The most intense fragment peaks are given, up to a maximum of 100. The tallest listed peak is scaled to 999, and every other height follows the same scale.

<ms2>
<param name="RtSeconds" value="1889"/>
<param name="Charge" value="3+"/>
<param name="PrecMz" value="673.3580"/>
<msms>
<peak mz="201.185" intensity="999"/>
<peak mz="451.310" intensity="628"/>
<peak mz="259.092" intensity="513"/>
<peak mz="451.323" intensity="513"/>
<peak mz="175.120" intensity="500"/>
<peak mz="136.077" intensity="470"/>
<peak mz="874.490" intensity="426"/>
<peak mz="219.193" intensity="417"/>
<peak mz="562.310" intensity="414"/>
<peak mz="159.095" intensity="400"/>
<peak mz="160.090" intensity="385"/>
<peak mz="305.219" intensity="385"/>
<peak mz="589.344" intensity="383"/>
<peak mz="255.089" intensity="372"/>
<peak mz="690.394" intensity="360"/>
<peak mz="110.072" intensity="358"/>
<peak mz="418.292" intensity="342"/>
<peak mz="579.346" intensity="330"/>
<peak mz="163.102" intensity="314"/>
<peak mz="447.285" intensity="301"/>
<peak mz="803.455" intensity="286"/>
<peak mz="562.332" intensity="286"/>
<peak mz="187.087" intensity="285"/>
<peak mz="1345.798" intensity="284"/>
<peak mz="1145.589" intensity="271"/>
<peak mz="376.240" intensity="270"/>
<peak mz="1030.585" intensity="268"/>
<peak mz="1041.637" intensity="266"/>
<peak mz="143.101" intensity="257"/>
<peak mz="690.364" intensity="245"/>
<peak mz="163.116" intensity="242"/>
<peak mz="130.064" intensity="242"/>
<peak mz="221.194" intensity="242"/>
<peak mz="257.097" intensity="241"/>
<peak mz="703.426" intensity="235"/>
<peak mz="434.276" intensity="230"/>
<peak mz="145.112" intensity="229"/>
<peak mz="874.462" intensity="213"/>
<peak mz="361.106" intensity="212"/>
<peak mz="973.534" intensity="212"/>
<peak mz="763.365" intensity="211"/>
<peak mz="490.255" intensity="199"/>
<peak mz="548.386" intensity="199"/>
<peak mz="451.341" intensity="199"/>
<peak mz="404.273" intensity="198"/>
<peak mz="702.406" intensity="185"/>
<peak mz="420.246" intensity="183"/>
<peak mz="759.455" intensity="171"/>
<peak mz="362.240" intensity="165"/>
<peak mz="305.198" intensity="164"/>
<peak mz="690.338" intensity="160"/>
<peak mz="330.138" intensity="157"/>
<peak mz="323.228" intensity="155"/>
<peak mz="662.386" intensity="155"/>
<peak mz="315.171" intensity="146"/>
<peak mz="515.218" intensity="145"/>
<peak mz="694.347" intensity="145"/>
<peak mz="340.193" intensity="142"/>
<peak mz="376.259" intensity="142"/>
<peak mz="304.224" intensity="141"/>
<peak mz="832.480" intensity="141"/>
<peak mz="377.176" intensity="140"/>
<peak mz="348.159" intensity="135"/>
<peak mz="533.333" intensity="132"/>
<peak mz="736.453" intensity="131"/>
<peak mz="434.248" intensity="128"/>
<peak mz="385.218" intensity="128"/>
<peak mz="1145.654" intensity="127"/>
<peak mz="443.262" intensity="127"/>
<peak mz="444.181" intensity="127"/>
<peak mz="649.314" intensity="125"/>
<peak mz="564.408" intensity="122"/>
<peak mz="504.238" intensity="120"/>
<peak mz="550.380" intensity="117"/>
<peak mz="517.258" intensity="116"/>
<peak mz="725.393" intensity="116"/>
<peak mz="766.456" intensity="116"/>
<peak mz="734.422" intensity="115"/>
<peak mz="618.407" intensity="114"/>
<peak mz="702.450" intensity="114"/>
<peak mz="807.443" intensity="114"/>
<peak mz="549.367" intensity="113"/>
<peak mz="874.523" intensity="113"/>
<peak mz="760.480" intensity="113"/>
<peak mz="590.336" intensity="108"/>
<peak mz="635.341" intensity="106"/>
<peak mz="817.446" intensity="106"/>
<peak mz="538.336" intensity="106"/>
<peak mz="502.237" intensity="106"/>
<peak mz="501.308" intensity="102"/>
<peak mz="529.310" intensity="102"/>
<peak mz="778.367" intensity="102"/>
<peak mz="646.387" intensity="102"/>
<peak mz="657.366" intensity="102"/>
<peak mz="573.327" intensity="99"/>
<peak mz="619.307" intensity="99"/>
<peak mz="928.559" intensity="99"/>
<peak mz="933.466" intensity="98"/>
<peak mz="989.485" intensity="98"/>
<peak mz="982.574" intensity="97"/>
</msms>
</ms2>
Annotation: 175.120: y1; 377.176: y3; 490.255: y4; 702.406: y6; 817.446: y7; 874.462: y8; 973.534: y9; 447.285: b2; 562.310: b3; 690.364: b4; 803.455: b5; 874.490: b6
Proposed peptides: {"(itraq8)-AADQLANGVGDIVISDR": "90%"}
Modifications: an iTRAQ 8-plex tag on the N-terminus; Chemical formula: C78[13C]7H144N25[15N]O30; Error: -11.1 ppm; Cleavages seen: 12 of 16; Taxon: Arachis hypogaea; Order taken from the database: A1-A2, N7-G8, I12-V13, S15-D16

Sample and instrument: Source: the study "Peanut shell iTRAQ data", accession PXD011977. The sample originates from Arachis hypogaea. The sample was digested using trypsin. Note that the instrument was TripleTOF 5600.